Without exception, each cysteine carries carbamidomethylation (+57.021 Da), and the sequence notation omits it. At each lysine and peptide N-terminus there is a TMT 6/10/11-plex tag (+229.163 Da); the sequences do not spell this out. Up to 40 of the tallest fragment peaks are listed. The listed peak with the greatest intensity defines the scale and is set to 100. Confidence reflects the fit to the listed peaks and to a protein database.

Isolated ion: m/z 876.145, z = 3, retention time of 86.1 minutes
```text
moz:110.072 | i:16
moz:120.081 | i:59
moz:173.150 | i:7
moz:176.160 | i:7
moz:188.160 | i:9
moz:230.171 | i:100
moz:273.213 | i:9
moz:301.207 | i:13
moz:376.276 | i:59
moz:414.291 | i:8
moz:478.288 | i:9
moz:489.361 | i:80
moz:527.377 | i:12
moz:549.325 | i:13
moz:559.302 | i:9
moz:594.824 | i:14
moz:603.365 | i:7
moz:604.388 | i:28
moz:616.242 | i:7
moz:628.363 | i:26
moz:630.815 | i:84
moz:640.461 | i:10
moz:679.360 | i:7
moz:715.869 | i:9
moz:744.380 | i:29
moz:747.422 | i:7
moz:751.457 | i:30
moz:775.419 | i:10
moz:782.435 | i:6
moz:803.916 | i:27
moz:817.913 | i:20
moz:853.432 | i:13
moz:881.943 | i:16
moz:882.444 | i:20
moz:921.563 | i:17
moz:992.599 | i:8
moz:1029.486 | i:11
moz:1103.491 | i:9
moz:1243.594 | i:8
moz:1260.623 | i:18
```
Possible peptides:
#1 ATSRPGCSVDLGGFAGLFDLK, probability 0.99
Mods: only the fixed ones
Elemental formula: C111[13C]8H190N28[15N]2O34S
Theoretical neutral mass: 2625.3991 Da
Matched intensity: 78%
Bond coverage: 11 of 20
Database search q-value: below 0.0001
Taxon: Mus musculus
Order not shown by the fragments: T2-D10, L11-G12
Assigned peaks:
immonium F	120.081
whole tag	230.171
a1+	273.213
b1+	301.207
y1+	376.276
y2+	489.361
y3+	604.388
int. PGCSVD	616.242
b4-NH3+	628.363
b10++	630.815
b12++	715.869
b13++	744.380
y4+	751.457
b6-NH3+	782.435
b14++	817.913
b15++	853.432
b16++	881.943
b16++ iso1	882.444
y6+	921.563
y7+	992.599
b10-NH3+	1243.594
b10+	1260.623

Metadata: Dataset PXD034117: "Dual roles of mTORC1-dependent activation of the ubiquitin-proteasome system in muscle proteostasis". The sample under study is from Mus musculus. Experimental condition: material: skeletal muscle. Enzyme: trypsin. Analysis was carried out on Q Exactive HF.